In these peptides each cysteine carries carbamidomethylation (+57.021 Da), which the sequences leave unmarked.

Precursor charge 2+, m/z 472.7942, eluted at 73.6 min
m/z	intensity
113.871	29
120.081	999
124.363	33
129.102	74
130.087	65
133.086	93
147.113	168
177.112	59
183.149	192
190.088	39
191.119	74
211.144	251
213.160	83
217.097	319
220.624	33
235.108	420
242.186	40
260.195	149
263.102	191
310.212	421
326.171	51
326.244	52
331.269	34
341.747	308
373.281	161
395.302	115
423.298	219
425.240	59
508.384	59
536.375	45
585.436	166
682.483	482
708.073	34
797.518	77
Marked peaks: 147.113 is y1 +K, 260.195 is y2 +L, 373.281 is y3 +I, 585.436 is y5 +LV, 682.483 is y6 +P, 341.747 is y6++, 797.518 is y7 +D, 263.102 is b2 +FD, 129.102 is y1-H2O, 130.087 is y1-NH3, 242.186 is y2-H2O, 235.108 is a2, 183.149 is int PL-CO, 211.144 is int PL, 213.160 is int LV, 310.212 is int PLV, 326.171 is int DPL, 326.244 is int LVI, 423.298 is int PLVI, 425.240 is int DPLV, 120.081 is Imm-F
Putative peptide: FDPLVILK (very strong, 99%)
Calculated mass: 943.5743 Da | Backbone bonds with an ion: 6 of 7 | Order not fixed by the main ion series: L4-V5

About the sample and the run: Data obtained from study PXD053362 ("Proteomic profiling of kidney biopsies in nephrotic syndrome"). This sample is of Homo sapiens origin. Sample conditions: material: laser-microdissected kidney biopsy tissue (FFPE); clinical group: idiopathic nephrotic syndrome. Proteins were cut into peptides with trypsin. The spectra come from Orbitrap Exploris 480, and fragmentation was by HCD.